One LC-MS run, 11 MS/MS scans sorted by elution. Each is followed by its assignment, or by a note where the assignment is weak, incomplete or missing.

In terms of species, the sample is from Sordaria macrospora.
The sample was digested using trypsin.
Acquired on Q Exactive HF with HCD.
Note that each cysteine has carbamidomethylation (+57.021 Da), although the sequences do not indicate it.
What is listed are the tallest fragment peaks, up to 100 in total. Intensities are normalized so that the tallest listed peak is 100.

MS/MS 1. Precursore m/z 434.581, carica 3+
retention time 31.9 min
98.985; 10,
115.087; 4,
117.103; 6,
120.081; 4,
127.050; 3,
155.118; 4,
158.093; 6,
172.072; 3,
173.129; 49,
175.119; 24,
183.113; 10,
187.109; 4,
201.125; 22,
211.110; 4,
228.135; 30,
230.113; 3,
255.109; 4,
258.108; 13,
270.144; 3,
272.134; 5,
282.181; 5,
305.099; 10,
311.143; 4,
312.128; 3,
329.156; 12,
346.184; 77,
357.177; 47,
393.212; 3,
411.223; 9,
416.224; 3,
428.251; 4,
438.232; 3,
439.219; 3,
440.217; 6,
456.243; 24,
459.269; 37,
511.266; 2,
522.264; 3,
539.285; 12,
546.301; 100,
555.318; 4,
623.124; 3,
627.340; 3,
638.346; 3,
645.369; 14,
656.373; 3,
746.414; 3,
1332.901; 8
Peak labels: {"y1": 175.12, "y3": 346.18, "y4": 459.27, "y5": 546.30, "y6": 645.37, "y7": 746.41, "b2": 228.14, "b3": 357.18, "b4": 456.24, "b5": 555.32, "b6": 656.37, "y1-NH3": 158.09, "y2-NH3": 272.13, "y3-NH3": 329.16, "b2-NH3": 211.11, "b4-H2O": 438.23, "b4-NH3": 439.22, "b6-H2O": 638.35, "a4": 428.25, "internal GN": 172.07, "internal VT-CO": 173.13, "internal VT-H2O": 183.11, "internal VS": 187.11, "internal VT": 201.13, "internal QE-CO": 230.11, "internal QE": 258.11}
Putative peptide: VQEVVTVSLGNR isolated at M+1
ID confidence: 99%
Close rivals: none close
Modified residues: none
Bonds covered: 9 of 11
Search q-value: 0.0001
Observed mass: 1300.721 Da (M+1 peak)

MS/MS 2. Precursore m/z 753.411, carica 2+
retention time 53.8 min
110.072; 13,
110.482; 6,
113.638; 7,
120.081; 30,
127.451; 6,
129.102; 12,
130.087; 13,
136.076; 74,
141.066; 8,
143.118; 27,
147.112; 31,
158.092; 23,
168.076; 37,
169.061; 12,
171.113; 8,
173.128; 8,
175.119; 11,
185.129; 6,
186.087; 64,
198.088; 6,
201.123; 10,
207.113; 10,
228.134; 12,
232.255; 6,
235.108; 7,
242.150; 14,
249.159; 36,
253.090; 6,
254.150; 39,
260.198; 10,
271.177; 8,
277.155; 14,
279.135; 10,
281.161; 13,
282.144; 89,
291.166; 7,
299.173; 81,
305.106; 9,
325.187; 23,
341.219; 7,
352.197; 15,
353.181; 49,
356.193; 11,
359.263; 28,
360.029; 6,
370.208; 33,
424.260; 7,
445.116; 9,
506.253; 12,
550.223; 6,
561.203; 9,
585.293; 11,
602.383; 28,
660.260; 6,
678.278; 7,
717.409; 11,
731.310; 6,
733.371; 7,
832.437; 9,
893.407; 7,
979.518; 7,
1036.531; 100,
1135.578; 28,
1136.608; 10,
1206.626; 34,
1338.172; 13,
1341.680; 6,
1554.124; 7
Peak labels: {"y1": 147.11, "y2": 260.20, "y3": 359.26, "y6": 602.38, "y7": 717.41, "y8": 832.44, "y9": 979.52, "y10": 1036.53, "y11": 1135.58, "y12": 1206.63, "b2": 186.09, "b3": 299.17, "b4": 370.21, "y1-H2O": 129.10, "y1-NH3": 130.09, "b2-H2O": 168.08, "b2-NH3": 169.06, "b3-H2O": 281.16, "b3-NH3": 282.14, "b4-H2O": 352.20, "b4-NH3": 353.18, "b14-NH3": 1341.68, "a2": 158.09, "a3": 271.18, "internal GI-CO": 143.12, "internal GI": 171.11, "internal IA": 185.13, "internal AVG": 228.13, "internal GIA": 242.15, "internal GIAV": 341.22, "imm F": 120.08}
Putative peptide: QGIAVGFDDGSVVIK isolated at M+1
ID confidence: 99%
Close rivals: none close
Modified residues: none
Bonds covered: 11 of 14
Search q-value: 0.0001
Observed mass: 1504.807 Da (M+1 peak)

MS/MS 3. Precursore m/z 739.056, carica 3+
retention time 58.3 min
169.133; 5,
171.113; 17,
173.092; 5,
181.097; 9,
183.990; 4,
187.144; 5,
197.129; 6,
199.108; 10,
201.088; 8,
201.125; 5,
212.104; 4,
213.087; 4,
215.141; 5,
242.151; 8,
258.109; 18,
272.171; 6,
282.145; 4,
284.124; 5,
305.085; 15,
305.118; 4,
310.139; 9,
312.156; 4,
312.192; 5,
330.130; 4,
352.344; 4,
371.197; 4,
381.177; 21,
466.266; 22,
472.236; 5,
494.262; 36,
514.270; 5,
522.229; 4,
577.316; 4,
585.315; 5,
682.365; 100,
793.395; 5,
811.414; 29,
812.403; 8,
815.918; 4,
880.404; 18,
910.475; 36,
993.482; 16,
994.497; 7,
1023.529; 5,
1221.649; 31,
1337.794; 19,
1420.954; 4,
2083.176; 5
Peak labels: {"y2": 272.17, "y4": 514.27, "y5": 585.32, "y6": 682.37, "y7": 811.41, "y8": 910.48, "y11": 1221.65, "b2": 201.09, "b3": 258.11, "b4": 371.20, "b9": 880.40, "b10": 993.48, "y7-H2O": 793.40, "a2": 173.09, "internal GL": 171.11, "internal PT-H2O": 181.10, "internal TI-CO": 187.14, "internal TI-H2O": 197.13, "internal PT": 199.11, "internal PD": 213.09, "internal TI": 215.14, "internal PDA": 284.12, "internal PPD": 310.14, "internal IPT": 312.19, "internal PPDA": 381.18, "internal PPDAI": 494.26}
Putative peptide: AEGLEPPDAIPTIVEPANQPR isolated at M+1
ID confidence: 99%
Close rivals: none close
Modified residues: none
Bonds covered: 11 of 20
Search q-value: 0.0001
Observed mass: 2214.146 Da (M+1 peak)

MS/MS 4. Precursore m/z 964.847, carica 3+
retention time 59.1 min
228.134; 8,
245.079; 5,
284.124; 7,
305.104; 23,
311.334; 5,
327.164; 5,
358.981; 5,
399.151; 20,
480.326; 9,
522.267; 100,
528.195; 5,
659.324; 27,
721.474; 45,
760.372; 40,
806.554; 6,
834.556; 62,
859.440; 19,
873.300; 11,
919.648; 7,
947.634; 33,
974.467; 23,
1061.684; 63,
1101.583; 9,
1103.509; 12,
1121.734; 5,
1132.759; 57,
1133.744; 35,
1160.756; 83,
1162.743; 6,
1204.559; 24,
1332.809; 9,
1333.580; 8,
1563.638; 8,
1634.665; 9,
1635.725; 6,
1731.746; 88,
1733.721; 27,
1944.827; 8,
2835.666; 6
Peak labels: {"y4": 522.27, "y5": 659.32, "y6": 760.37, "y7": 859.44, "y8": 974.47, "y9": 1103.51, "y10": 1204.56, "y11": 1333.58, "y13": 1563.64, "y14": 1634.67, "y15": 1731.75, "y17": 1944.83, "b4": 480.33, "b6": 721.47, "b7": 834.56, "b8": 947.63, "b9": 1061.68, "b10": 1160.76, "a7": 806.55, "a8": 919.65, "a10": 1132.76, "internal IN": 228.13, "internal PAD": 284.12, "internal PADD": 399.15, "internal PADDE": 528.20}
Putative peptide: RPLILQLINVPADDETEDVTHPSYR isolated at M+1
ID confidence: 90%
Close rivals: none close
Modified residues: none
Bonds covered: 16 of 24
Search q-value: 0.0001
Observed mass: 2891.519 Da (M+1 peak)

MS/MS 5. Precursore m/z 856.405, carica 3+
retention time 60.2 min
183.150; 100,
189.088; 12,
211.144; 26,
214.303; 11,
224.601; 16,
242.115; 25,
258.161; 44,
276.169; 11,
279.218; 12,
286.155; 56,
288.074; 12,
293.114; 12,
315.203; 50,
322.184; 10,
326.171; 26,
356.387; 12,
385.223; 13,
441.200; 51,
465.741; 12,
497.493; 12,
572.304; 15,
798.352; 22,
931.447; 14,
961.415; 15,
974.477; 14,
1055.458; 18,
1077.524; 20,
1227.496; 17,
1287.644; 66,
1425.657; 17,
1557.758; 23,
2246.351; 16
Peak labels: {"y3": 315.20, "y5": 572.30, "y9": 1077.52, "y11": 1287.64, "b2": 189.09, "internal PLD": 326.17, "internal PLDD": 441.20}
Putative peptide: STPLDDVEEYEPLFKDDEQPAK isolated at M+2
ID confidence: 60%
Close rivals: none close
Observed mass: 2566.193 Da (M+2 peak)

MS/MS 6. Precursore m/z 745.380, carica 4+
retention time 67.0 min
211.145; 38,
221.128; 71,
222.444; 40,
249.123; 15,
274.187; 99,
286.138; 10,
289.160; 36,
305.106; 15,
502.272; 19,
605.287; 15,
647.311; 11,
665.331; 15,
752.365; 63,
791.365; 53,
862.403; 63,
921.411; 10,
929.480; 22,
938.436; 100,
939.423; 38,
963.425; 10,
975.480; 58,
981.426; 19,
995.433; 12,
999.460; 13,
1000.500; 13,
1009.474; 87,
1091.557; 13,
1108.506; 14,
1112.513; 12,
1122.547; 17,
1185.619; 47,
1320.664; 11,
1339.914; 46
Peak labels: {"y2": 274.19, "y5": 605.29, "y6": 791.37, "y7": 862.40, "y8": 975.48, "y10": 1185.62, "b3": 286.14, "b9": 995.43, "b10": 1108.51, "b12": 1320.66}
Putative peptide: ADVHDKDDVILVGAN(deam)SAAPIIAWTDDVR isolated at M+1
ID confidence: 70%
Close rivals: ADVHDKDDVILVGANSAAPIIAWTDDVR isolated at M+2 [15%]
Observed mass: 2977.491 Da (M+1 peak)

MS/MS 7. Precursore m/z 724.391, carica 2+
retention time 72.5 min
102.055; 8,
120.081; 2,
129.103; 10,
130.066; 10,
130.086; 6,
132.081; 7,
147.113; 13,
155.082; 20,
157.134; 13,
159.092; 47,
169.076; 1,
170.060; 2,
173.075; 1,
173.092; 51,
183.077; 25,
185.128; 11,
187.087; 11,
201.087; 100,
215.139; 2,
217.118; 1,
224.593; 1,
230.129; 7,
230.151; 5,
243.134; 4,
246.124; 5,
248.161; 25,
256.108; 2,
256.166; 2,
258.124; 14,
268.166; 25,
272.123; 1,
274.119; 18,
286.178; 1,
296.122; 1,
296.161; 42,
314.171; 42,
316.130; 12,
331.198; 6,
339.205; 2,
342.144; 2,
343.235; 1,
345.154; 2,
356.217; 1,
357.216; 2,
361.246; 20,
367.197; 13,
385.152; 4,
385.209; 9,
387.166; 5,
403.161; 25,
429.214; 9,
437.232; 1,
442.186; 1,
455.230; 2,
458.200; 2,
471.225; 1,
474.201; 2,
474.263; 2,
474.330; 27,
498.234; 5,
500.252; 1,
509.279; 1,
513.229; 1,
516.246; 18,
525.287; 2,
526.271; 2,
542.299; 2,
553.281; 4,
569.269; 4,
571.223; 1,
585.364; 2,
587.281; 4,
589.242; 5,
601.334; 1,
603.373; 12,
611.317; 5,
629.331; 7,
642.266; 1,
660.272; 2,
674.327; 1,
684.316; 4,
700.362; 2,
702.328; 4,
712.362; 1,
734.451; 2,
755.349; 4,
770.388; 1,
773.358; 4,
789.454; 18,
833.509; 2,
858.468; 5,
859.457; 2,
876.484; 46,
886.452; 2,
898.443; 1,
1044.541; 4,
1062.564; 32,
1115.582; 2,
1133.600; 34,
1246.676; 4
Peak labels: {"y1": 147.11, "y2": 248.16, "y3": 361.25, "y4": 474.33, "y5": 603.37, "y6": 789.45, "y7": 876.48, "y8": 1062.56, "y9": 1133.60, "y10": 1246.68, "b2": 201.09, "b3": 314.17, "b4": 385.21, "y1-H2O": 129.10, "y1-NH3": 130.09, "y2-H2O": 230.15, "y3-H2O": 343.24, "y5-H2O": 585.36, "y7-H2O": 858.47, "y7-NH3": 859.46, "y9-H2O": 1115.58, "b2-H2O": 183.08, "b3-H2O": 296.16, "b4-H2O": 367.20, "b5-H2O": 553.28, "a1": 102.06, "a2": 173.09, "a3": 286.18, "a4": 357.22, "internal AI-CO": 157.13, "internal AI": 185.13, "internal LT": 215.14, "internal AW-CO": 230.13, "internal EL": 243.13, "internal WS-CO": 246.12, "internal WS-H2O": 256.11, "internal AIA": 256.17, "internal AW": 258.12, "internal WS": 274.12, "internal WE": 316.13, "internal AWS": 345.15, "internal ELL": 356.22, "internal SWE-H2O": 385.15, "internal SWE": 403.16, "internal WEL": 429.21, "internal SWEL": 516.25, "internal WELL": 542.30, "internal WSWE": 589.24, "imm W": 159.09}
Putative peptide: EAIAWSWELLTK isolated at M+1
ID confidence: 99%
Close rivals: none close
Modified residues: none
Bonds covered: 10 of 11
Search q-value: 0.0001
Observed mass: 1446.767 Da (M+1 peak)

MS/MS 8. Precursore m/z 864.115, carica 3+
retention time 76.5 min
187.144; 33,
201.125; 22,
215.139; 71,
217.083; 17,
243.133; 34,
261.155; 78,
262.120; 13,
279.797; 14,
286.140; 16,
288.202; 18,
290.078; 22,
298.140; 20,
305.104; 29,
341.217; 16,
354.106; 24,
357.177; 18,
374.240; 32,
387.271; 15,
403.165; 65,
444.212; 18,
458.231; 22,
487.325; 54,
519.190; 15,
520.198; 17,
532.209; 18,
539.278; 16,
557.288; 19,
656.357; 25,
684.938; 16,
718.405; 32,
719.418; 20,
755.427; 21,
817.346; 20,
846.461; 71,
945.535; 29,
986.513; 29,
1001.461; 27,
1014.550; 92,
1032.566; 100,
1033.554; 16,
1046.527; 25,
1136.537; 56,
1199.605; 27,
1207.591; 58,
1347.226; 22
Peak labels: {"y2": 261.16, "y3": 374.24, "y4": 487.33, "y9": 1032.57, "b2": 243.13, "b3": 403.17, "b4": 532.21, "b7": 817.35, "b9": 1001.46, "y9-H2O": 1014.55, "a2": 215.14, "internal TD": 217.08, "internal IGD": 286.14, "internal LLN": 341.22, "internal GDLA": 357.18, "internal LTDN": 444.21}
Putative peptide: IECEIGDLALTDNIDDTTILLNK isolated at M+1
ID confidence: 85%
Close rivals: none close
Modified residues: only the fixed ones
Bonds covered: 9 of 22
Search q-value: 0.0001
Observed mass: 2589.323 Da (M+1 peak)

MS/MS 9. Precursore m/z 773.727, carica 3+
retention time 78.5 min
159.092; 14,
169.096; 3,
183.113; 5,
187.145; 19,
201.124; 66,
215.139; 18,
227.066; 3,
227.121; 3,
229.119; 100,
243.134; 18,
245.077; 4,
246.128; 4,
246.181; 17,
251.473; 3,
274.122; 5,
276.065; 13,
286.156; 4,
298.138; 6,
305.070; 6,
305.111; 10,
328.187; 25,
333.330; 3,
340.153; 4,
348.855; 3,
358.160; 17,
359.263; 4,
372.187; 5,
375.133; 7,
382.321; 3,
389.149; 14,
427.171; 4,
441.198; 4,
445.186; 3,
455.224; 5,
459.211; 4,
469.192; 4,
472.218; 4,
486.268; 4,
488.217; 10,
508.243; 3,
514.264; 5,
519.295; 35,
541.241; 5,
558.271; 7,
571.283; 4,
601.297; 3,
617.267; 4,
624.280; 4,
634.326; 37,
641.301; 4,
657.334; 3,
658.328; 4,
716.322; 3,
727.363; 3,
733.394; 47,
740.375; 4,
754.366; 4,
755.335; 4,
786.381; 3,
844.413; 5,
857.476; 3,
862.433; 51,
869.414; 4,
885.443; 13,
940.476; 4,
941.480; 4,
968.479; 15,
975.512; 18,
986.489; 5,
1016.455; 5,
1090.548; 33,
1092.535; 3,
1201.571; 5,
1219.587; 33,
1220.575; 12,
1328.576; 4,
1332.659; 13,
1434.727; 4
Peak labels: {"y2": 246.18, "y3": 359.26, "y4": 519.30, "y5": 634.33, "y6": 733.39, "y7": 862.43, "y8": 975.51, "y9": 1090.55, "y10": 1219.59, "y11": 1332.66, "b2": 229.12, "b3": 328.19, "b4": 514.26, "b5": 571.28, "b6": 658.33, "b8": 885.44, "b9": 986.49, "y7-H2O": 844.41, "y10-H2O": 1201.57, "y10-H2O++": 601.30, "b7-H2O": 754.37, "b7-NH3": 755.34, "b9-H2O": 968.48, "a2": 201.12, "a4": 486.27, "internal LT-CO": 187.15, "internal LT": 215.14, "internal ED-H2O": 227.07, "internal LE": 243.13, "internal ED": 245.08, "internal CL-CO": 246.13, "internal CL": 274.12, "internal DC": 276.07, "internal VW": 286.16, "internal LED-H2O": 340.15, "internal LED": 358.16, "internal GSNL": 372.19, "internal VDC": 375.13, "internal DCL": 389.15, "internal TLED": 459.21, "internal EVWG": 472.22, "internal VDCL": 488.22, "imm W": 159.09}
Putative peptide: VEVWGSNLTLEDLEVDCLVK isolated at M+1
ID confidence: 99%
Close rivals: none close
Modified residues: only the fixed ones
Bonds covered: 16 of 19
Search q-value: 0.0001
Observed mass: 2318.159 Da (M+1 peak)

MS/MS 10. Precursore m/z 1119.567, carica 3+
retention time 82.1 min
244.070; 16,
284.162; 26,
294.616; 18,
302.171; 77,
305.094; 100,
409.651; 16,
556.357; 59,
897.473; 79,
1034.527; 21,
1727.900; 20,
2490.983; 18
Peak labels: {"y5": 556.36, "y8": 897.47, "y9": 1034.53, "y15": 1727.90, "b3": 302.17, "b3-H2O": 284.16}
Putative peptide: SLTLFDPEPAAWADLSAQFFLHPEDVGKPR isolated at M+2
ID confidence: 60%
Close rivals: none close
Observed mass: 3355.679 Da (M+2 peak)

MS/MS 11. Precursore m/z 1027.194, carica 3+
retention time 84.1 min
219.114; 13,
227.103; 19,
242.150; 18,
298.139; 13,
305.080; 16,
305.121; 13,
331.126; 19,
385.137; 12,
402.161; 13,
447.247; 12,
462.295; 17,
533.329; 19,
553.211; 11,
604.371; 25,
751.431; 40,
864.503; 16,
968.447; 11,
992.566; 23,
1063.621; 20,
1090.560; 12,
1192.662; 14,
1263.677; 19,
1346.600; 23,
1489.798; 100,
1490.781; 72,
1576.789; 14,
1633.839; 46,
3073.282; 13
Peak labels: {"y4": 462.30, "y5": 533.33, "y6": 604.37, "y7": 751.43, "y8": 864.50, "y9": 992.57, "y10": 1063.62, "y11": 1192.66, "y12": 1263.68, "y14": 1489.80, "y16": 1633.84, "b3": 331.13, "b4": 402.16, "b4-NH3": 385.14, "internal FA": 219.11, "internal PE": 227.10, "internal LQ": 242.15, "internal PEA": 298.14}
Putative peptide: SNEAWTTTISILQGSPEAEAQLFAATTLK isolated at M+1
ID confidence: 90%
Close rivals: none close
Modified residues: none
Bonds covered: 13 of 28
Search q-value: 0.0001
Observed mass: 3078.560 Da (M+1 peak)